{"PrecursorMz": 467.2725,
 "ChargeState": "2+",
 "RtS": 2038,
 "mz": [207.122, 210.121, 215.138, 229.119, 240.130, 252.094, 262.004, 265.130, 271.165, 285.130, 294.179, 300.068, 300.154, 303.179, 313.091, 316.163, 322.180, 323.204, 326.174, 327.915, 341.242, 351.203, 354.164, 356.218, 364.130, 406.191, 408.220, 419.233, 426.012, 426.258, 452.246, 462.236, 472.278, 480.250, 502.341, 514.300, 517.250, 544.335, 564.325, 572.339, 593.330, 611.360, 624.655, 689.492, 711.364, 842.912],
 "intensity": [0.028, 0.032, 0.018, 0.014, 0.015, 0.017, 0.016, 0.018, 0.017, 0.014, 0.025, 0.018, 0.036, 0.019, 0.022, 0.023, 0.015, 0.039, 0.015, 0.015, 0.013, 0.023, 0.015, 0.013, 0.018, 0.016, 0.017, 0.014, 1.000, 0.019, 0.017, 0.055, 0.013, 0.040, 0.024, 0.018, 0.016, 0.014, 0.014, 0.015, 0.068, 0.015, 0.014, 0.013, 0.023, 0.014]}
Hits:
1. QVIIEGFK, 90%
Mods: none
Error: -2.9 ppm
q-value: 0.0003
Measured neutral mass: 932.530 Da
Explained peaks:
y2+ 294.179
y3+ 351.203
y4+ 480.250
y5+ 593.330
y4-H2O+ 462.236
b2-H2O+ 210.121
b3-H2O+ 323.204

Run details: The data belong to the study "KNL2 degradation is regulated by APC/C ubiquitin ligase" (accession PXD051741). The sample was obtained from Arabidopsis thaliana. Protein cleavage by trypsin. Recorded on maXis.